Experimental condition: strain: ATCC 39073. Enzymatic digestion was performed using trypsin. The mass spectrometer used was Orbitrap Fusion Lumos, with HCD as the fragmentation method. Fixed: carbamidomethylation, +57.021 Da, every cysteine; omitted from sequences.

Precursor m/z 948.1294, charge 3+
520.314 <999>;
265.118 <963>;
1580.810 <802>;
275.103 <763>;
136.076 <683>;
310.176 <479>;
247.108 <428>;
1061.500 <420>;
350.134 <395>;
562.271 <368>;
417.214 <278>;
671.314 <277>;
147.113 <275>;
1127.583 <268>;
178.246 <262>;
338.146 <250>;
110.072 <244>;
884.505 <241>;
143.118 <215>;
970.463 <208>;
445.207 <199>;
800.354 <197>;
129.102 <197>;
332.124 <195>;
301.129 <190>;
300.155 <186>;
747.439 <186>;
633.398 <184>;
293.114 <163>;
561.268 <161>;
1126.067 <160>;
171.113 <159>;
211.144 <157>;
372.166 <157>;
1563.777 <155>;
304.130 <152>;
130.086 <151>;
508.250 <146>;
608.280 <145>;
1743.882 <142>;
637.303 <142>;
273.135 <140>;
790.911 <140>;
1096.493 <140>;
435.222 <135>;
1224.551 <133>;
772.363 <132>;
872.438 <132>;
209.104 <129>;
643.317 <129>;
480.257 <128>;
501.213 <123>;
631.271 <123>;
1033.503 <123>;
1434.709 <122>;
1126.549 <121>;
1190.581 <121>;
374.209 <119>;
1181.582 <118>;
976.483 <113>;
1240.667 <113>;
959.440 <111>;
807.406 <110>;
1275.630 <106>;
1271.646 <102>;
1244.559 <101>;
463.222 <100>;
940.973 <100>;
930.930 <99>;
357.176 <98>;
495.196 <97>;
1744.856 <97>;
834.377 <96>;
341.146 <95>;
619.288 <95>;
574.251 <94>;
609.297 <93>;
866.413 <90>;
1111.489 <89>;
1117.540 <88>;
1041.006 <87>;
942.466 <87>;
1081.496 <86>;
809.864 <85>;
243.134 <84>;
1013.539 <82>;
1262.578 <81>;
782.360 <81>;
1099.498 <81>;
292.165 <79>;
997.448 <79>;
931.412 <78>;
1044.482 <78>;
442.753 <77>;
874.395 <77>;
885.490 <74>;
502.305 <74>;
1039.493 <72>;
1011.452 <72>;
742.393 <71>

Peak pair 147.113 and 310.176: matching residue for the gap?
The interval measures 163.063 and matches tyrosine (Y), residue mass 163.063.

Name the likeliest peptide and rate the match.
* EYGLEGIEAHYPNEINEHNLPLYK: very high

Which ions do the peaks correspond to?
mz,ion
110.072,immonium H
129.102,y1-H2O
130.086,y1-NH3
136.076,immonium Y
143.118,GL-CO internal
147.113,y1
171.113,GL internal
209.104,AH internal
211.144,LP internal
243.134,LE internal
265.118,a2
273.135,HY-CO internal
275.103,b2-H2O
292.165,y2-H2O
293.114,b2
300.155,GLE internal
301.129,HY internal
310.176,y2
332.124,b3-H2O
338.146,EAH internal
341.146,PNE internal
350.134,b3
357.176,NEI internal
372.166,AHY internal
374.209,PLY internal
435.222,a4
442.753,y7^2
445.207,b4-H2O
463.222,b4
495.196,NEHN internal
501.213,EAHY internal
502.305,y4-H2O
520.314,y4
574.251,b5-H2O
631.271,b6-H2O
633.398,y5
671.314,b12-H2O^2
742.393,y12^2
747.439,y6
790.911,y13^2
872.438,y14^2
884.505,y7
940.973,y15^2
942.466,p-NH3^3
976.483,y16^2
1013.539,y8
1041.006,y17^2
1081.496,b10-H2O
1096.493,b19-H2O^2
1099.498,b10
1117.540,y19-NH3^2
1126.067,y19^2
1127.583,y9
1181.582,y20-H2O^2
1190.581,y20^2
1240.667,y10
1244.559,b11-H2O
1262.578,b11
1275.630,y22^2
1563.777,y13-NH3
1580.810,y13
1743.882,y14

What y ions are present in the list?
y1, y2, y4, y5, y6, y7, y8, y9, y10, y12, y13, y14, y15, y16, y17, y19, y20 and y22.

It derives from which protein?
Xylose isomerase (Moth_2026, Q2RGW7), residues 65 to 88.